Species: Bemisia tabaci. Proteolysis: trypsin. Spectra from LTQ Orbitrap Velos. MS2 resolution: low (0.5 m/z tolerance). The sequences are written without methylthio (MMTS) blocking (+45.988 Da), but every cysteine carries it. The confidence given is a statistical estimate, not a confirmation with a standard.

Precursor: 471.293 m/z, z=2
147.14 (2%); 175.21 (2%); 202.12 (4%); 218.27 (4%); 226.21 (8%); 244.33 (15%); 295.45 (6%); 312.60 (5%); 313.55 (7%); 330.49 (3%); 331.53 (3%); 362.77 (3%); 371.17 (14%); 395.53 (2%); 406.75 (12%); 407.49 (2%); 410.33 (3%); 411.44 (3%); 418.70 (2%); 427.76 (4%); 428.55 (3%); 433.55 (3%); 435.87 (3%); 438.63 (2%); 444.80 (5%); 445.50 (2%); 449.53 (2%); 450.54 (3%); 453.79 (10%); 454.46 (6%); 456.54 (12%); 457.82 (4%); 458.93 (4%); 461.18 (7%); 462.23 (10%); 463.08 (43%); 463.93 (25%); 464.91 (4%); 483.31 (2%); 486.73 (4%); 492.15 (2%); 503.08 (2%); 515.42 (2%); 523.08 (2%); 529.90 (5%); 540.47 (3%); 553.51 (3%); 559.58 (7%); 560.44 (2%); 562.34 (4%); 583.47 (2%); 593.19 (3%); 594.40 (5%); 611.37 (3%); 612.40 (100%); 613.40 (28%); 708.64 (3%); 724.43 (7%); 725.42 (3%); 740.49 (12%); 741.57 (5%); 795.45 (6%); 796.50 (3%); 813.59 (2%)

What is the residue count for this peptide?
It has 9 residues.

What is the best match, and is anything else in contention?
SNKPALIAK
Confidence: very high

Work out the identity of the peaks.
y1+ 147.14
b2+ 202.12
y2+ 218.27
y7++ 371.17
parent-H2O++ 462.23
b6+ 611.37
y6+ 612.40
y6+ 13C 613.40
b7+ 724.43
b7+ 13C 725.42
y7+ 740.49
y7+ 13C 741.57
b8+ 795.45
b8+ 13C 796.50